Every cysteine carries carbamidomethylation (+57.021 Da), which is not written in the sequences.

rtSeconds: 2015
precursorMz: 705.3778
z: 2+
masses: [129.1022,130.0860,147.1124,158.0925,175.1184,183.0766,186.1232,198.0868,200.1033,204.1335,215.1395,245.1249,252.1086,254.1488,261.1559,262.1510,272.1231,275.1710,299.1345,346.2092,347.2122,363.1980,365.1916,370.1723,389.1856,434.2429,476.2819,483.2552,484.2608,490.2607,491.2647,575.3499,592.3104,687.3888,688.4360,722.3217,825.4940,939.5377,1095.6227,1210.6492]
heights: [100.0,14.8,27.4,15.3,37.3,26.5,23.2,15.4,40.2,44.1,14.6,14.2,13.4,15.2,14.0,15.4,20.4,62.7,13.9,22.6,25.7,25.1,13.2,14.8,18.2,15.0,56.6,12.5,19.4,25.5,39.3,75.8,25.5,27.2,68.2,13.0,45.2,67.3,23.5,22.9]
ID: AQDGVNHLVLTSR (prob. 99%)
Molecular formula: C59H100N20O20
Calculated mass: 1408.7423 Da
Precursor error: -0.9 ppm
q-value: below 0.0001
Neutral mass: 1408.741 Da
Order not shown by the fragments: A1-Q2, G4-V5
Fragment matches: y1-NH3 = 158.0925 | y1 = 175.1184 | b2-NH3 = 183.0766 | b2 = 200.1033 | LT internal = 215.1395 | y2-NH3 = 245.1249 | NH internal = 252.1086 | y2 = 262.1510 | DGV internal = 272.1231 | y3 = 363.1980 | NHL internal = 365.1916 | y4 = 476.2819 | y5 = 575.3499 | y6 = 688.4360 | b7 = 722.3217 | y7 = 825.4940 | y8 = 939.5377 | y10 = 1095.6227 | y11 = 1210.6492

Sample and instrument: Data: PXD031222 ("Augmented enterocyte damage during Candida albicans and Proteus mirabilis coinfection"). Species listed for the study: Candida albicans and Proteus mirabilis HI4320. Conditions of this sample: strain: HI4320; medium: KBM cell culture medium; treatment: none (unconditioned medium); time: 5 h. The protease here was trypsin. These spectra were measured on Q Exactive HF.